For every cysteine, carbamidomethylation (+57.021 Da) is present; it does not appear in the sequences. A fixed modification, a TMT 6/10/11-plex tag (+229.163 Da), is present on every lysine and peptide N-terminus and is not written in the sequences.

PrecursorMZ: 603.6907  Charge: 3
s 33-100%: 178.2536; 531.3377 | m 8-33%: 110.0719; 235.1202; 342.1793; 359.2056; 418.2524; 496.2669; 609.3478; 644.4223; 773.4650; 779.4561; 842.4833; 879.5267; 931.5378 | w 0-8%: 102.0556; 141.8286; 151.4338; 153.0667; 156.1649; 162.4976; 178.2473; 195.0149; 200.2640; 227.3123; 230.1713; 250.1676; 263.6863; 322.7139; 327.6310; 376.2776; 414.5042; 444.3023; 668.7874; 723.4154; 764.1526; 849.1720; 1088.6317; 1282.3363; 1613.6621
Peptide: STLLESAVGLIHPSR
Confidence: 99%
Mods: only the fixed ones; Bond coverage: 9 of 14; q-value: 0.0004; Source protein: ABC transporter related (Dhaf_0999, B8FYH2); Protein's organism: Desulfitobacterium hafniense; Neutral mass: 1808.050 Da
Matched peaks: 531.34: b3; 779.46: y7; 110.07: imm. H; 644.42: b4; 359.21: y3; 773.47: b5; 418.25: b2; 931.54: b7; 609.35: y5; 496.27: y4; 842.48: b6-H2O; 342.18: y3-NH3; 235.12: int HP; 230.17: cleaved tag; 102.06: imm. E

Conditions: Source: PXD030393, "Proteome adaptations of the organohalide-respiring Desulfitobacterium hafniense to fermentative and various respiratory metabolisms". Biological source: Desulfitobacterium hafniense DCB-2. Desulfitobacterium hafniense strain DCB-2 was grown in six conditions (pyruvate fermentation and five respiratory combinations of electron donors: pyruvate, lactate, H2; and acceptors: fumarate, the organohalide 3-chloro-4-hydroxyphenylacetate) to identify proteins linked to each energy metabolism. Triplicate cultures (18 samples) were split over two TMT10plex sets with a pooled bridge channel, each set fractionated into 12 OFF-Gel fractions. Recorded for this sample: strain: DCB-2; material: cells; extract: OFF-Gel peptide fraction; fraction: 09. Proteolysis was carried out with trypsin. How were the spectra acquired? On Orbitrap Fusion Lumos, using HCD.